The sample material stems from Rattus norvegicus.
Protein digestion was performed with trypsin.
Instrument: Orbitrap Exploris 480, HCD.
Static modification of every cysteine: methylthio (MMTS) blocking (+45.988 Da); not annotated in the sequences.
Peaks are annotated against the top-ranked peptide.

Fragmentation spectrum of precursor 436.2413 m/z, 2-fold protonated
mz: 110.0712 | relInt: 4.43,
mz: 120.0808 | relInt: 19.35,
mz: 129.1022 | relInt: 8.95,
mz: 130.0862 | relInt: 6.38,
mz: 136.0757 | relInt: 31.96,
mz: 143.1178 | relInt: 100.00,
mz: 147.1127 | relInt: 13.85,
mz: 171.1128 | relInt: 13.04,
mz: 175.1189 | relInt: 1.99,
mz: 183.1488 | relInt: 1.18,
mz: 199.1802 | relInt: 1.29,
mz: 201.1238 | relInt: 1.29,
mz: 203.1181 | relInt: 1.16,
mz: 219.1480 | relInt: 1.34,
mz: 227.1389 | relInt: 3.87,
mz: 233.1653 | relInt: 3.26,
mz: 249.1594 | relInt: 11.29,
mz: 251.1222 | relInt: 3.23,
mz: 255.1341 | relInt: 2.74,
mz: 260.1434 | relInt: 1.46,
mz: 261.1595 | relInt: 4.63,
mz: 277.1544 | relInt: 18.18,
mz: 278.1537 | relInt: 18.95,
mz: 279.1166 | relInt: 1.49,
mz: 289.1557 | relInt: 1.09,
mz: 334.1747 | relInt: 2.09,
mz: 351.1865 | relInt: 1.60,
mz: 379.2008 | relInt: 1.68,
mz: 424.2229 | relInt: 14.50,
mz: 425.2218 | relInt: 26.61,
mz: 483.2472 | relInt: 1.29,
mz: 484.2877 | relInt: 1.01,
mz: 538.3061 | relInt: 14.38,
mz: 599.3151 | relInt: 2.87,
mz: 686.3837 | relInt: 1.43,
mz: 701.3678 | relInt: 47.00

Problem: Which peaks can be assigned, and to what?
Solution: 147.1127 y1 +K, 278.1537 y2 +M, 425.2218 y3 +F, 538.3061 y4 +L, 701.3678 y5 +Y, 351.1865 y5^2, 171.1128 b2 +GI, 334.1747 b3 +Y, 129.1022 y1-H2O, 130.0862 y1-NH3, 260.1434 y2-H2O, 143.1178 a2, 233.1653 int. LF-CO, 249.1594 int. IY-CO, 251.1222 int. FM-CO, 261.1595 int. LF, 277.1544 int. IY, 279.1166 int. FM, 424.2229 int. YLF, 120.0808 F immonium, 136.0757 Y immonium

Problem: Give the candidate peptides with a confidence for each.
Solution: GIYLFMK, probability 98%